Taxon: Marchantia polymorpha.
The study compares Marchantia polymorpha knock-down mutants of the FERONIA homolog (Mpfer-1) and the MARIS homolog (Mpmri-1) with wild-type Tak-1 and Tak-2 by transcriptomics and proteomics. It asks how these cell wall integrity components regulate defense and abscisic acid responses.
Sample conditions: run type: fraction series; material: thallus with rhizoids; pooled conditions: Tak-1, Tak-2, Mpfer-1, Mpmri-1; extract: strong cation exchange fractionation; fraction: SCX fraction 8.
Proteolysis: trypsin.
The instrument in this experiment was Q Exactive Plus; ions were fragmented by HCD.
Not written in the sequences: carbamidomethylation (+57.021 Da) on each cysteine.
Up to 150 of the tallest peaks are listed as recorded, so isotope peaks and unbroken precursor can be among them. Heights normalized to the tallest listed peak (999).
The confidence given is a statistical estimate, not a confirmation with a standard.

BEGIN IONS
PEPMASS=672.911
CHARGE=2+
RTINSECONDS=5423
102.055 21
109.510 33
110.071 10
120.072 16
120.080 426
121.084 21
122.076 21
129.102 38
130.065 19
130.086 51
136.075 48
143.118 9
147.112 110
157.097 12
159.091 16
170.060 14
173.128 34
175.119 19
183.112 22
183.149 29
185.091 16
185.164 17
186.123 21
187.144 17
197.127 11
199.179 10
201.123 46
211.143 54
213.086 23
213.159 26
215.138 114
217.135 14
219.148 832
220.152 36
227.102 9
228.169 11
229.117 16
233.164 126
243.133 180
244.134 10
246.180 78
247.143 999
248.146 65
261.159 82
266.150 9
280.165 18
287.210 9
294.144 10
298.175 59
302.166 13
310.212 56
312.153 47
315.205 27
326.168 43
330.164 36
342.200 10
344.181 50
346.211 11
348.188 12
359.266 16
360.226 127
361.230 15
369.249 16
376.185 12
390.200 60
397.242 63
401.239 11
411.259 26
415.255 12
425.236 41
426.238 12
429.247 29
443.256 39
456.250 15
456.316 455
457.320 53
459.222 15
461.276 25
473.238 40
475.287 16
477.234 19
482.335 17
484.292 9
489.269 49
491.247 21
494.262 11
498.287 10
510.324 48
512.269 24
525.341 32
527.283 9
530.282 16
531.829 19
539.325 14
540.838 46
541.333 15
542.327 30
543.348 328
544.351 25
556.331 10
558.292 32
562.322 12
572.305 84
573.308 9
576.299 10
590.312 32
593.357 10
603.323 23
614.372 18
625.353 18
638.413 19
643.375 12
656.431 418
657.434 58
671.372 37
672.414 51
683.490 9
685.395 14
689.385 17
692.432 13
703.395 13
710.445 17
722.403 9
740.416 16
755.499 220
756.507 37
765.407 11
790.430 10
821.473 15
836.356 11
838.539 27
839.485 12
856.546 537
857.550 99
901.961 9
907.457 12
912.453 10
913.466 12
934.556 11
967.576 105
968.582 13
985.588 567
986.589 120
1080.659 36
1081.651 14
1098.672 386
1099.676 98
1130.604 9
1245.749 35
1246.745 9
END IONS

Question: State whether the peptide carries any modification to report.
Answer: No modification to report.

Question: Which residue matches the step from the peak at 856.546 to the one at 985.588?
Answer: For a gap of 129.042, the match is glutamate (E), with residue mass 129.043.

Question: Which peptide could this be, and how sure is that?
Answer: VFIETVLSPLVK
How sure: secure
Lower-ranked matches: none found

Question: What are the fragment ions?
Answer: 102.06: imm(E); 120.08: imm(F); 121.08: imm(F)+i; 129.10: y1-H2O; 130.09: y1-NH3; 147.11: y1; 157.10: internal SP-CO; 173.13: internal TV-CO; 183.11: internal TV-H2O; 183.15: internal PL-CO; 185.09: internal SP; 185.16: internal VL-CO; 201.12: internal TV; 211.14: internal PL; 213.16: internal VL; 215.14: internal IE-CO; 219.15: a2; 220.15: a2+i; 228.17: y2-H2O; 233.16: internal FI-CO; 243.13: internal IE; 244.13: internal IE+i; 246.18: y2; 247.14: b2; 248.15: b2+i; 261.16: internal FI; 280.17: internal LSP-H2O; 298.18: internal LSP; 310.21: internal PLV; 312.15: internal ETV-H2O; 326.17: internal IET-H2O; 330.16: internal ETV; 344.18: internal IET; 359.27: y3; 360.23: b3; 361.23: b3+i; 369.25: y7-H2O²⁺; 390.20: internal FIE; 397.24: internal VLSP; 401.24: internal TVLS; 411.26: internal LSPL; 456.32: y4; 457.32: y4+i; 461.28: a4; 484.29: y9-H2O²⁺; 489.27: b4; 491.25: internal FIET; 525.34: y5-H2O; 540.84: y10-H2O²⁺; 543.35: y5; 544.35: y5+i; 562.32: a5; 572.31: b5-H2O; 573.31: b5-H2O+i; 590.31: b5; 614.37: y11-H2O²⁺; 656.43: y6; 657.43: y6+i; 689.39: b6; 755.50: y7; 756.51: y7+i; 838.54: y8-H2O; 856.55: y8; 857.55: y8+i; 967.58: y9-H2O; 968.58: y9-H2O+i; 985.59: y9; 986.59: y9+i; 1080.66: y10-H2O; 1098.67: y10; 1099.68: y10+i; 1245.75: y11; 1246.75: y11+i